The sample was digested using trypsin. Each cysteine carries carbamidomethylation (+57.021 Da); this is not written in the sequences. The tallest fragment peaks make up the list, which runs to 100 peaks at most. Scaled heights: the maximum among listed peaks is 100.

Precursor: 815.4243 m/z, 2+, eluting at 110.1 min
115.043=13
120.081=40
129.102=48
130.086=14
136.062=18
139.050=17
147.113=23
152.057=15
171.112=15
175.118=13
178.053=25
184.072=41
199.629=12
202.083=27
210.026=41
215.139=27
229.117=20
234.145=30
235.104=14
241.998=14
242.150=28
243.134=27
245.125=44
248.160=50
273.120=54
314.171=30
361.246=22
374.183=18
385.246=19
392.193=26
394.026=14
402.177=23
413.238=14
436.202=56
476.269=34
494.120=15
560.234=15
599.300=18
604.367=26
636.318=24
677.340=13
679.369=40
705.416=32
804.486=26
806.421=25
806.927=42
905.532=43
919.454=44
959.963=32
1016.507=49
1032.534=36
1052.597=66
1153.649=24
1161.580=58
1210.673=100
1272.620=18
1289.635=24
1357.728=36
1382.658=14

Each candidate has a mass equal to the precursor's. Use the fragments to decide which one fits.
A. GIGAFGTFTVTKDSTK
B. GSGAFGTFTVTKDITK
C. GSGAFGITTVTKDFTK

Choose B, GSGAFGTFTVTKDITK.

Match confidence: 99%
Ion assignments:
120.081: imm(F)
129.102: y1-H2O
130.086: y1-NH3
147.113: y1
184.072: b3-H2O
202.083: b3
215.139: internal IT
229.117: internal DI
245.125: a4
248.160: y2
273.120: b4
361.246: y3
402.177: b5-H2O
476.269: y4
604.367: y5
679.369: y12^2
705.416: y6
804.486: y7
806.421: p-H2O^2
806.927: p-H2O^2 isotope
905.532: y8
1052.597: y9
1153.649: y10
1210.673: y11
1357.728: y12